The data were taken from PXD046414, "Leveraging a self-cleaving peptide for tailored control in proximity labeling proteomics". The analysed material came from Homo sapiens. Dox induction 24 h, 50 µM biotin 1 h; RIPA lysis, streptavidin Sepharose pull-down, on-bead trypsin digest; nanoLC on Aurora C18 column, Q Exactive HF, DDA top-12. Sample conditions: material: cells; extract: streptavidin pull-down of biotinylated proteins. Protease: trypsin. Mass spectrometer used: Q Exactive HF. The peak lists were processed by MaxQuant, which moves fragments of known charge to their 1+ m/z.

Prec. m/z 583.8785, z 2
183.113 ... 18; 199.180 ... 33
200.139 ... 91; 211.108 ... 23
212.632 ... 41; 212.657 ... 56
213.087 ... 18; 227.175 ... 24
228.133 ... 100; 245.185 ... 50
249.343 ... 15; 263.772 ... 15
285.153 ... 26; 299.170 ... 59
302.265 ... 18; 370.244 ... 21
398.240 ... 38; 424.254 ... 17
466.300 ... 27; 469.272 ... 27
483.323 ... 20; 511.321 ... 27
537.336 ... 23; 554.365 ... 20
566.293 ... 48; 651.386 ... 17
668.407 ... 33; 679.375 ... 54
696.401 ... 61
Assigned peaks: {"245.185": "y2", "228.133": "b2", "299.170": "b3", "469.272": "b5", "696.401": "b8", "227.175": "y2-H2O", "211.108": "b2-NH3", "566.293": "b7-NH3", "679.375": "b8-NH3", "200.139": "a2", "668.407": "a8", "285.153": "internal-LGGG"}
Call: NLALGGGLLLLL (confidence 80%); or something unlisted (confidence 20%)
Precursor neutral mass: 1165.742 Da